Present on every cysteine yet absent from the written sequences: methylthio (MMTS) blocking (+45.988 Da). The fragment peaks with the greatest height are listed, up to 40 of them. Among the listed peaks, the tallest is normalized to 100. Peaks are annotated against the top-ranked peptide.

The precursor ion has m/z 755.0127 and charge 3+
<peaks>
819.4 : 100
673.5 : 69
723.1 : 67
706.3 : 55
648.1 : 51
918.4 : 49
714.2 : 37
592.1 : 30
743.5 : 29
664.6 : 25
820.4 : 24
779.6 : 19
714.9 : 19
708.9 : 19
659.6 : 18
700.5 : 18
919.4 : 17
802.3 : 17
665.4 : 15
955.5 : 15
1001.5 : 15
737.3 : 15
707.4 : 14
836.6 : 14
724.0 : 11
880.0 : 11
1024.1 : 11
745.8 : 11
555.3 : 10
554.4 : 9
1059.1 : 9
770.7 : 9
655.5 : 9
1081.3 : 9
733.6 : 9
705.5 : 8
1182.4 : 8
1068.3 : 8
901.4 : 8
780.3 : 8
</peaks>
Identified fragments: y(5) or b(10)^2+ = 592.1, b(11)^2+ = 673.5, y(6) = 706.3, y(6) 13C = 707.4, b(12)^2+ = 723.1, b(13)^2+ = 779.6, y(7)-17 = 802.3, y(7) = 819.4, y(7) 13C = 820.4, b(14)^2+ = 836.6, b(15)^2+ = 880.0, y(8)-17 = 901.4, y(8) = 918.4, y(8) 13C = 919.4, b(8) = 955.5, b(17)^2+ = 1001.5, b(18)^2+ = 1059.1, b(9) = 1068.3, y(9) or y(18)^2+ = 1081.3, b(10) = 1182.4
Rank 1: TFHSYGFDLNYVINSNEDK, confident
PTMs: none
Monoisotopic mass: 2262.0229 Da
Intensity explained: 62%
Bonds covered: 10 of 18
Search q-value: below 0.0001
Protein: Aldose 1-epimerase (BEMITA_LOCUS14088, A0A9P0CAP1)
Position in protein: 274-292
Organism: Bemisia tabaci
Observed mass: 2262.016 Da
Order not shown by the fragments: T1-D8, N16-E17

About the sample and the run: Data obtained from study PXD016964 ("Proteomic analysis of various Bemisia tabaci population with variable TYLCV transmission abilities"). Derived from Bemisia tabaci. The sample: material: whole adult insects; medium: cotton seedlings. Protease for the digest: trypsin. The experiment used LTQ Orbitrap Velos as its mass spectrometer. Fragments were measured at unit resolution, so match them within 0.5 m/z.